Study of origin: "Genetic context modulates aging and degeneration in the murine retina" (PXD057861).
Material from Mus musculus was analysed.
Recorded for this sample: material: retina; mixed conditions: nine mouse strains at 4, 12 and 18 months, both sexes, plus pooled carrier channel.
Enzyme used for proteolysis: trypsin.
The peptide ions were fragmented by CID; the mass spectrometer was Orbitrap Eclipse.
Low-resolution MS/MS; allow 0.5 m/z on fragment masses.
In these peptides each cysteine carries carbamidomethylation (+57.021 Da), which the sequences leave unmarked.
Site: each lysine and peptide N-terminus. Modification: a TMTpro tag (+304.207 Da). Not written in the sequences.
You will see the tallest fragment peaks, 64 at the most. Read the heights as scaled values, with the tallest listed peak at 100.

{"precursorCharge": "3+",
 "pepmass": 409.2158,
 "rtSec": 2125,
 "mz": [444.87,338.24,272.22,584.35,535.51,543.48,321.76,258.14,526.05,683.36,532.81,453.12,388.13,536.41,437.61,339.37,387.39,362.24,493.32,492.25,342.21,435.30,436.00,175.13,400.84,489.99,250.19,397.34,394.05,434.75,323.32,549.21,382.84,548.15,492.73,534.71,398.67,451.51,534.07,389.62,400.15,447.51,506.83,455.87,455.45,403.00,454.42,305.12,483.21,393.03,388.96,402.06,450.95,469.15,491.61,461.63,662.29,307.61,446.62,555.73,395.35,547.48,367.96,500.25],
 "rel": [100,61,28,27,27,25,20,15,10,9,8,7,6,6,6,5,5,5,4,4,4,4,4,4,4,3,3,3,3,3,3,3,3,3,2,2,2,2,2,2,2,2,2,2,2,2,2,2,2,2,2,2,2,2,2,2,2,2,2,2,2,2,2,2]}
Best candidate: THVMDYR (very strong)
Formula: C47[13C]7H85N13[15N]2O15S
Bonds covered: 4 of 6
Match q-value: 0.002
Observed mass: 1224.626 Da
Order not shown by the fragments: T1-H2, M4-D5
Explained peaks: 175.13 y1 | 272.22 b2²⁺ | 321.76 b3²⁺ | 338.24 y2 | 342.21 y5²⁺ | 444.87 b5²⁺ | 543.48 b2 | 584.35 y4 | 683.36 y5